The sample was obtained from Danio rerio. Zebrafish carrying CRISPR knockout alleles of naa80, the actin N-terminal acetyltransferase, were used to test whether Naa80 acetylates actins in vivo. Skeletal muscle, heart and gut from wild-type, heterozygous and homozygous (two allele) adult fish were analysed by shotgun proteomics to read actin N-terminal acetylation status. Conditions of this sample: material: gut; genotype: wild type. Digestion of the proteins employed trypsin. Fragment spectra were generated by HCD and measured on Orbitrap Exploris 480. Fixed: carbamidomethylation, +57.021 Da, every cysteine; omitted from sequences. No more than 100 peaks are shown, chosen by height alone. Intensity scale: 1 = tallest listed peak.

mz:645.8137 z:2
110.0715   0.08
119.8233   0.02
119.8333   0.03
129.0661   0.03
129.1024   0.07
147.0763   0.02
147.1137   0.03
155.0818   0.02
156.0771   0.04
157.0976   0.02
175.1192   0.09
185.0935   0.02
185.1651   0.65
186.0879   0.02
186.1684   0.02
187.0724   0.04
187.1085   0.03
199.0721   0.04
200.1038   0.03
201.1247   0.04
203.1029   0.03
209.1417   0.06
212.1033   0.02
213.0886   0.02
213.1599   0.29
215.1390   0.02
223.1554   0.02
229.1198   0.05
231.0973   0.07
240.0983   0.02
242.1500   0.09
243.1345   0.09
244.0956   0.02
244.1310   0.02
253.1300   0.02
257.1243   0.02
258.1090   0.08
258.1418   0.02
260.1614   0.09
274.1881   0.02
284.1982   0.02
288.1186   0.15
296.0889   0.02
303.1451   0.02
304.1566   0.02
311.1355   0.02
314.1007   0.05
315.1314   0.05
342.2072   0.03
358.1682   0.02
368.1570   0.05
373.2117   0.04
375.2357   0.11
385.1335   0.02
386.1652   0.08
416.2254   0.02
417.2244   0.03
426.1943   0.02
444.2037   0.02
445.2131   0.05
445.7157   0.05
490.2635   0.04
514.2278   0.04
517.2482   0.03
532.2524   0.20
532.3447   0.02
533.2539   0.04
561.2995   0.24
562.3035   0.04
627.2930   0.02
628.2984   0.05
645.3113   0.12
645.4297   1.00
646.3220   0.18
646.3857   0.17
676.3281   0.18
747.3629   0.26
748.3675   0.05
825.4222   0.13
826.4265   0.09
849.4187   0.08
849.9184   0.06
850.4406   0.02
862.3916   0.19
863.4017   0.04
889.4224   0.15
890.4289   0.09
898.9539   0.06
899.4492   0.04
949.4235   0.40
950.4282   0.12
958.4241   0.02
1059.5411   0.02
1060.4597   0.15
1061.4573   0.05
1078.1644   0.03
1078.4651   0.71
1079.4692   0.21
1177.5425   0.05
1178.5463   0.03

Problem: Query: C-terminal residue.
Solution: That is arginine (R).

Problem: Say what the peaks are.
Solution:
- 175.1192: y1 +R
- 274.1881: y2 +V
- 375.2357: y3 +T
- 490.2635: y4 +D
- 561.2995: y5 +A
- 676.3281: y6 +D
- 747.3629: y7 +A
- 862.3916: y8 +D
- 949.4235: y9 +S
- 1078.4651: y10 +E
- 1177.5425: y11 +V
- 213.1599: b2 +LV
- 342.2072: b3 +E
- 1060.4597: y10-H2O
- 185.1651: a2
- 187.0724: internal DA
- 201.1247: internal TV
- 229.1198: internal VE
- 258.1090: internal ADA
- 288.1186: internal ADT
- 186.1684: a2 M+1
- 562.3035: y5 M+1
- 748.3675: y7 M+1
- 863.4017: y8 M+1
- 950.4282: y9 M+1
- 1061.4573: y10-H2O M+1
- 1079.4692: y10 M+1
- 1178.5463: y11 M+1

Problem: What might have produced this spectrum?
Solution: LVESDADADTVR
ID confidence: almost certain
Could also be: none in contention

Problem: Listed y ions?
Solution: y1, y2, y3, y4, y5, y6, y7, y8, y9, y10 and y11.

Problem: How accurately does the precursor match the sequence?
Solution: The m/z calculates to 645.8122, so the error is +2.3 ppm.

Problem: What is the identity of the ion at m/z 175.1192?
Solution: Assignment for m/z 175.1192: y1, i.e. the last residue (R), charge 1+.

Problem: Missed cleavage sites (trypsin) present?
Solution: The peptide contains none.